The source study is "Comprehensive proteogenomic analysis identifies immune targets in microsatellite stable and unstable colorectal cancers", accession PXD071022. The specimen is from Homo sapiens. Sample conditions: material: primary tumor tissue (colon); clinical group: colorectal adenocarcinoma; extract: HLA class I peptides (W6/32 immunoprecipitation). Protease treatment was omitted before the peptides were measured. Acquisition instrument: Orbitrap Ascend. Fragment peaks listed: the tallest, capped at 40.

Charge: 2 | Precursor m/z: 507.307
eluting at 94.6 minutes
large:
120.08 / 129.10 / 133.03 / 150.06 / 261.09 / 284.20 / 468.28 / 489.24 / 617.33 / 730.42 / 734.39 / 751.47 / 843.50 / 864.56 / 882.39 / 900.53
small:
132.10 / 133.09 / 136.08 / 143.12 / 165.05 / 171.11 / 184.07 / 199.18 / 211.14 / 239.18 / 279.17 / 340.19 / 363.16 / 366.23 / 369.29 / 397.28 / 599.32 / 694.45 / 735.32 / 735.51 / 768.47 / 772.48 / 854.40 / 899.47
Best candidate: LGLIKPLEM, 0.99
Mods: none; Molecular formula: C47H84N10O12S; Theoretical neutral mass: 1012.5991 Da; Share of listed intensity explained: 60%; Taxon: Homo sapiens; Measured neutral mass: 1012.599 Da
Assignments: 143.12 (a2+), 150.06 (y1+), 171.11 (b2+), 211.14 (int PL), 261.09 (y2-H2O+), 284.20 (b3+), 340.19 (int PLE), 369.29 (a4+), 397.28 (b4+), 468.28 (int KPLE), 489.24 (y4+), 599.32 (y5-H2O+), 617.33 (y5+), 730.42 (y6+), 735.51 (b7+), 843.50 (y7+), 864.56 (b8+), 900.53 (y8+)